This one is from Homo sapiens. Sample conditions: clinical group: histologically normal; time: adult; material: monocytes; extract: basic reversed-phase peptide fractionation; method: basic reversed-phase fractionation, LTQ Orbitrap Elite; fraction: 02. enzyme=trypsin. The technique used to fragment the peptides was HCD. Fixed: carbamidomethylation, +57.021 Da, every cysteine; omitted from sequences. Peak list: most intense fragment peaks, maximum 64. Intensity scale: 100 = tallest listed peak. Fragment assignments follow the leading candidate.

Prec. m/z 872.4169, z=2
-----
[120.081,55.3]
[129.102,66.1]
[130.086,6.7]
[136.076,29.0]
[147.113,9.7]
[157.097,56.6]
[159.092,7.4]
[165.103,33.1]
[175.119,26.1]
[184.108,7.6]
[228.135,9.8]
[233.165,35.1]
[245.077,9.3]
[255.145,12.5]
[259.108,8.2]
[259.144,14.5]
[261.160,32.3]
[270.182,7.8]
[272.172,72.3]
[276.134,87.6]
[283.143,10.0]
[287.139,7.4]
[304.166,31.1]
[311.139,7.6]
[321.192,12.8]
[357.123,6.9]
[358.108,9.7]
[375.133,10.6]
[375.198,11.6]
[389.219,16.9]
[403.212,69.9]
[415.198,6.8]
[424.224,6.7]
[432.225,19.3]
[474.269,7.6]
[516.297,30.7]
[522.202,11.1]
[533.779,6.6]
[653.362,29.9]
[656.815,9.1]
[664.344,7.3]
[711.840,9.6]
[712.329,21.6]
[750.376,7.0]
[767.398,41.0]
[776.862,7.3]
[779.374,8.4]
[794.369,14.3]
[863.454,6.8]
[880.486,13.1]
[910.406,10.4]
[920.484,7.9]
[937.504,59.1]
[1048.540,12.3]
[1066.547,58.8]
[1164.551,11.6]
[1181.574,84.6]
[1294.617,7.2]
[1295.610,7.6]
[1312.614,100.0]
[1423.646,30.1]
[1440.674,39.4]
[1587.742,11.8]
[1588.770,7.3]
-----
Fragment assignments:
175.119	y1
272.172	y2
403.212	y3
516.297	y4
653.362	y5
767.398	y6
880.486	y7
937.504	y8
1066.547	y9
533.779	y9++
1181.574	y10
1312.614	y11
656.815	y11++
1440.674	y12
1587.742	y13
794.369	y13++
157.097	b1
304.166	b2
432.225	b3
255.145	y2-NH3
750.376	y6-NH3
863.454	y7-NH3
920.484	y8-NH3
1048.540	y9-H2O
1164.551	y10-NH3
1423.646	y12-NH3
711.840	y12-H2O++
712.329	y12-NH3++
415.198	b3-NH3
129.102	a1
228.135	internal-LN
245.077	internal-DE
276.134	internal-FQ
375.133	internal-QMD
522.202	internal-FQMD
120.081	imm(F)
Peptide: (+43.01)-IFQMDEGLNHIMPR
Confidence: firm, 99%
Mods: carbamylation on the N-terminus
Molecular formula: C75H118N22O22S2
Mass error: -2.3 ppm
Matched intensity: 77%
Protein: Ubiquitin carboxyl-terminal hydrolase 4 (USP4, Q13107)
Location: 546-559
Protein's organism: Homo sapiens
Measured neutral mass: 1742.819 Da
Order not fixed by the main ion series: none